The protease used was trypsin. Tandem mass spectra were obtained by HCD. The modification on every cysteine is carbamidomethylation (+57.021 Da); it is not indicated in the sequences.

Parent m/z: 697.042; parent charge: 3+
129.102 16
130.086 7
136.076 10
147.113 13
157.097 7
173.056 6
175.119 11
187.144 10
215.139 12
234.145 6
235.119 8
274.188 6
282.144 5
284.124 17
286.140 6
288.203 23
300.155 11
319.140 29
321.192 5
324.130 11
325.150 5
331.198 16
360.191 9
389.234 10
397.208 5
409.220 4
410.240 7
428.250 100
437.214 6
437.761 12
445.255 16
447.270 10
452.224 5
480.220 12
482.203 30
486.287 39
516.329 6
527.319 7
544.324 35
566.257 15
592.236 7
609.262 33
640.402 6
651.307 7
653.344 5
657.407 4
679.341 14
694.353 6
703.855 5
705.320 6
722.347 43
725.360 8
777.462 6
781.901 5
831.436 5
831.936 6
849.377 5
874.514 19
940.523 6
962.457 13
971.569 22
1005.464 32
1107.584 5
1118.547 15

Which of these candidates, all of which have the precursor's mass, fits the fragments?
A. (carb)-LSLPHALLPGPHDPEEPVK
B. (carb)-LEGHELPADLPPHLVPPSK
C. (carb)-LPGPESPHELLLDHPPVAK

Result: B, (carb)-LEGHELPADLPPHLVPPSK. Matched b and y ions per candidate: 2 for A, 22 for B and 2 for C.

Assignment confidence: almost certain
Ion assignments: 147.113 = y1; 234.145 = y2; 331.198 = y3; 428.250 = y4; 527.319 = y5; 640.402 = y6; 777.462 = y7; 389.234 = y7^2; 874.514 = y8; 437.761 = y8^2; 971.569 = y9; 486.287 = y9^2; 157.097 = b1; 286.140 = b2; 480.220 = b4; 609.262 = b5; 722.347 = b6; 1005.464 = b9; 1118.547 = b10; 725.360 = b13^2; 781.901 = b14^2; 831.436 = b15^2; 130.086 = y1-NH3; 410.240 = y4-H2O; 325.150 = b3-H2O; 129.102 = a1; 452.224 = a4; 694.353 = a6; 235.119 = int PH; 282.144 = int PPS; 284.124 = int PAD; 300.155 = int ADL; 324.130 = int EGH; 397.208 = int LPAD; 437.214 = int GHEL; 445.255 = int LPPH; 447.270 = int PHLV; 544.324 = int PPHLV; 831.936 = b15^2 M+1